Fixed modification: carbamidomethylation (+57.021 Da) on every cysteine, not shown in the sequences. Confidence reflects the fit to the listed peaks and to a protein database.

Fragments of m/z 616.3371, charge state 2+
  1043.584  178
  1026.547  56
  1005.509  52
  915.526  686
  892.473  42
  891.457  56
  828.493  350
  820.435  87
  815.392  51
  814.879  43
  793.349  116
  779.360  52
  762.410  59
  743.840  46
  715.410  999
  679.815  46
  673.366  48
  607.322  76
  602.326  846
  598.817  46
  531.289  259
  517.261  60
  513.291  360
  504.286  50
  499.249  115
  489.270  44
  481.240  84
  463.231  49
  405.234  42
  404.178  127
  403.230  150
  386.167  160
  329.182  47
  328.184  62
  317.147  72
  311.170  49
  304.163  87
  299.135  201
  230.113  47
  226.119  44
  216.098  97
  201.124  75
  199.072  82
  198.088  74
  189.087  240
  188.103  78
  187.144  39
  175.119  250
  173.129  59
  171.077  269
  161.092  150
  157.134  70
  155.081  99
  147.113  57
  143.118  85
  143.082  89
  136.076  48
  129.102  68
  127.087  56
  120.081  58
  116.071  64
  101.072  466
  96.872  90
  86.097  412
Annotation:
- 175.119: y1
- 304.163: y2
- 403.230: y3
- 531.289: y4
- 602.326: y5
- 715.410: y6
- 828.493: y7
- 915.526: y8
- 1043.584: y9
- 189.087: b2
- 317.147: b3
- 404.178: b4
- 517.261: b5
- 513.291: y9-H2O++
- 171.077: b2-H2O
- 299.135: b3-H2O
- 386.167: b4-H2O
- 499.249: b5-H2O
- 161.092: a2
- 489.270: a5
- 173.129: int. SL-CO
- 188.103: int. QS-CO
- 198.088: int. QS-H2O
- 201.124: int. SL
- 216.098: int. QS
- 230.113: int. TQ
- 311.170: int. QSL-H2O
- 329.182: int. QSL
- 86.097: imm L/I
- 101.072: imm Q
Peptide call: STQSLLAQVER (firm, 99%)
Mods: none
Chemical formula: C51H90N16O19
Monoisotopic mass: 1230.6568 Da
Share of listed intensity explained: 77%
Observed mass: 1230.660 Da

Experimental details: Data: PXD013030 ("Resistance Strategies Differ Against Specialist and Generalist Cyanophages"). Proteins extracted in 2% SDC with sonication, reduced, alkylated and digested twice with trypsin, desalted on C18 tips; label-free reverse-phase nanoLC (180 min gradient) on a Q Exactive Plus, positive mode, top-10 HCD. The sample: organism: Synechococcus; treatment: cyanophage infection. The enzyme used for digestion was trypsin. How were the ions fragmented? By HCD.